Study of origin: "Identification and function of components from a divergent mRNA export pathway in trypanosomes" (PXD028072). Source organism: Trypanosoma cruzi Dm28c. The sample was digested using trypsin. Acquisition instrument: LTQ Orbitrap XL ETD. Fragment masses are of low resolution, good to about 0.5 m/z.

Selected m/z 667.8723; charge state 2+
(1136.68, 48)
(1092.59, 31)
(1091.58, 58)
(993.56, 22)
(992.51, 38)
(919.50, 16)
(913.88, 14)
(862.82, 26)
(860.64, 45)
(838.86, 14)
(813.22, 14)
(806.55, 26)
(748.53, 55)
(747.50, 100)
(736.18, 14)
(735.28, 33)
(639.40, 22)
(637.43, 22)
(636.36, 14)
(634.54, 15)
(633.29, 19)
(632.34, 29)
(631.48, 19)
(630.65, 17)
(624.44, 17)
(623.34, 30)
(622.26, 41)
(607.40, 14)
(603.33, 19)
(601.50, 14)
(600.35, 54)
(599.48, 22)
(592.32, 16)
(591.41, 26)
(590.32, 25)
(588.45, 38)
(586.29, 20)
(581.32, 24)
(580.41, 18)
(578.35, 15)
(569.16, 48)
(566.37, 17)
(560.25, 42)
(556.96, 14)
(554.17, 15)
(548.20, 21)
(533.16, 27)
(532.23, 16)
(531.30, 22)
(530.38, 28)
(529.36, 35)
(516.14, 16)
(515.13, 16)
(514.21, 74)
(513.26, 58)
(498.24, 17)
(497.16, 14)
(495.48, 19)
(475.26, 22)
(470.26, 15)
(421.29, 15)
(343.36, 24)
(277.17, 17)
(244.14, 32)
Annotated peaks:
244.14 y2 +PK
343.36 y3 +V
529.36 y5 +DA
600.35 y6 +A
747.50 y7 +F
860.64 y8 +L
495.48 y9++ +E
1136.68 y10 +F
569.16 y10++
475.26 b4
588.45 b5 +L
806.55 b7 +FA
992.51 b9 +DA
1091.58 b10 +V
601.50 y6 iso1
748.53 y7 iso1
993.56 b9 iso1
1092.59 b10 iso1
Assignment: VVFELFADAVPK
ID confidence: firm
PTMs: none | Elemental formula: C65H99N13O17 | Calculated mass: 1333.7282 Da | Matched intensity: 41% | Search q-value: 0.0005 | From protein: Peptidyl-prolyl cis-trans isomerase (CYP A, Q9U664) | Order taken from the database: D8-A9, P11-K12